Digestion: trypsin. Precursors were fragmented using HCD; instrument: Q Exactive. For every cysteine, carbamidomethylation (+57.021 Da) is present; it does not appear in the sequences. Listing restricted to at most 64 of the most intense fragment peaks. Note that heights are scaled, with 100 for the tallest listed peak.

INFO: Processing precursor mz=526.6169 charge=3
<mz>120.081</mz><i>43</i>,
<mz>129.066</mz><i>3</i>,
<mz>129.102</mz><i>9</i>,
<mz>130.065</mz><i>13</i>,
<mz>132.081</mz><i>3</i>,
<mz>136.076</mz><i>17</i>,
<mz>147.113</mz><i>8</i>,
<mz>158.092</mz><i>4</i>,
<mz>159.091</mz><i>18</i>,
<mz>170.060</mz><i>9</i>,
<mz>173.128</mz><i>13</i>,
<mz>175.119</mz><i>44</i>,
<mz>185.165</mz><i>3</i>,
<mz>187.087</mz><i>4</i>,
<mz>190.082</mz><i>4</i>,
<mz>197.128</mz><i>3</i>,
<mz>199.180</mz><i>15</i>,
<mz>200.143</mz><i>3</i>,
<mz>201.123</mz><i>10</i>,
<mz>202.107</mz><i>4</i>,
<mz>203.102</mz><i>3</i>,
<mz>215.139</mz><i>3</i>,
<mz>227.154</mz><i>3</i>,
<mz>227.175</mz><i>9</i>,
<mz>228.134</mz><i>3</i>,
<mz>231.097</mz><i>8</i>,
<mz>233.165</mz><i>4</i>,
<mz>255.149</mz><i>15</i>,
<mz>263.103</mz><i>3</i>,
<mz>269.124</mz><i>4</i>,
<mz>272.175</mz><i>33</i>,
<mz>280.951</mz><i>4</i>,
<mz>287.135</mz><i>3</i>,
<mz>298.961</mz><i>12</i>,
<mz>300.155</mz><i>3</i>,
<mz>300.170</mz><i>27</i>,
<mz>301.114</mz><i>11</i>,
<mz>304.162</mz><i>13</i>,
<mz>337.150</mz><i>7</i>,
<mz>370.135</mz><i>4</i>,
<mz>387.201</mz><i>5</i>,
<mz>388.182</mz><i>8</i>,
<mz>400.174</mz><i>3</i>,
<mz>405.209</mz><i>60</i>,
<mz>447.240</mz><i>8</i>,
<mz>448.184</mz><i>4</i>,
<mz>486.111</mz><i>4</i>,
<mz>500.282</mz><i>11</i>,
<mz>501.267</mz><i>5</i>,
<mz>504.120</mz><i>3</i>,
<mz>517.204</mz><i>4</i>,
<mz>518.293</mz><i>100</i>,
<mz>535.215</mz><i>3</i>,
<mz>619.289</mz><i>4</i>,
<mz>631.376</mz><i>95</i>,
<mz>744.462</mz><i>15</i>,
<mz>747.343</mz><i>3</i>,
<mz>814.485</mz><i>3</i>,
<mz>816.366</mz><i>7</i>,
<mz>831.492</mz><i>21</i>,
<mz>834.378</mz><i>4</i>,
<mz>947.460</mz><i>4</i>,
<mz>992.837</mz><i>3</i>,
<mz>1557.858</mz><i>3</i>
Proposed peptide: WLFN(+0.98)GQSLLLTER
Estimated confidence: 0.98
Not ruled out: none in contention
PTMs: deamidation on N4 | Formula: C73H112N18O21 | Calculated mass: 1576.8249 Da | Bond coverage: 10 of 12 | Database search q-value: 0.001 | Observed mass: 1576.829 Da
Explained peaks: {"120.081": "imm(F)", "158.092": "y_1-17", "159.091": "imm(W)", "173.128": "int. SL-28", "175.119": "y_1", "197.128": "int. LT-18", "199.180": "int. LL-28", "201.123": "int. SL", "203.102": "int. TE-28", "215.139": "int. LT", "227.175": "int. LL", "231.097": "int. TE", "263.103": "int. FN(+0.98)", "272.175": "a_2", "287.135": "y_2-17", "300.170": "b_2", "301.114": "int. N(+0.98)GQ", "304.162": "y_2", "387.201": "y_3-18", "388.182": "y_3-17", "405.209": "y_3", "447.240": "b_3", "448.184": "int. FN(+0.98)GQ", "500.282": "y_4-18", "501.267": "y_4-17", "518.293": "y_4", "619.289": "b_5", "631.376": "y_5", "744.462": "y_6", "747.343": "b_6", "816.366": "b_7-18", "831.492": "y_7", "834.378": "b_7", "947.460": "b_8"}